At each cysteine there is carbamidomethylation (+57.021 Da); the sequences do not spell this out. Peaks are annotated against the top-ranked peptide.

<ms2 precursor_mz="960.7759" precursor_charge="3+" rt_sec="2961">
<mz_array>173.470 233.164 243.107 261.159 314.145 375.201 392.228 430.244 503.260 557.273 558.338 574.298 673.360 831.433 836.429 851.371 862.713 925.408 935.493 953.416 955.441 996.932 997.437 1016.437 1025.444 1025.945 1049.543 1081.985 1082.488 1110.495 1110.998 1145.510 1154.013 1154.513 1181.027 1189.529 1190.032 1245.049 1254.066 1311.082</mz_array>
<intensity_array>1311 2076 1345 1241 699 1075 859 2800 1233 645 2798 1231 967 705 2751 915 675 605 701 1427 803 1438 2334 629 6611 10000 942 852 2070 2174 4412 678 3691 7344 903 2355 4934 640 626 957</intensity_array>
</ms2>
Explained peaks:
m/z 233.16: a2
m/z 243.11: NQ internal
m/z 261.16: b2
m/z 314.15: NQA internal
m/z 375.20: b3
m/z 430.24: y3
m/z 503.26: b4
m/z 557.27: b5-NH3
m/z 558.34: y4
m/z 574.30: b5
m/z 673.36: y5
m/z 831.43: b8
m/z 836.43: y6
m/z 851.37: y14++
m/z 935.49: y7
m/z 953.42: y16++
m/z 996.93: y17++
m/z 997.44: y17++ isotope
m/z 1016.44: y18-H2O++
m/z 1025.44: y18++
m/z 1025.95: y18++ isotope
m/z 1049.54: y8
m/z 1081.99: y19++
m/z 1082.49: y19++ isotope
m/z 1110.50: y20++
m/z 1111.00: y20++ isotope
m/z 1154.01: y21++
m/z 1154.51: y21++ isotope
m/z 1181.03: y22-NH3++
m/z 1189.53: y22++
m/z 1190.03: y22++ isotope
m/z 1245.05: y23-NH3++
Peptide call: LFNQASGIGSGFGDDDSYNVYDKPWK
Estimated probability: 0.99
Modified residues: none; Molecular formula: C130H182N32O43; Calculated mass: 2879.3039 Da; Mass error: +0.7 ppm; Share of listed intensity explained: 92%; Cleavages seen: 16 of 25; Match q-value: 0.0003; Precursor neutral mass: 2879.306 Da; Stretches of unproven order: L1-F2, G11-F12, G13-Y18, P24-K26

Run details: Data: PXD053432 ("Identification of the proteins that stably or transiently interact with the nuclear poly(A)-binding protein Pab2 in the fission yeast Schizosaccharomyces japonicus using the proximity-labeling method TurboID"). Taxonomy: Schizosaccharomyces japonicus. The sample: material: vegetative cells; genotype: Pab2-TurboID fusion; treatment: bait: Pab2-TurboID proximity labeling; extract: streptavidin enrichment of biotinylated proteins. The proteins had been digested by trypsin. Run on Orbitrap Fusion, fragmented with HCD.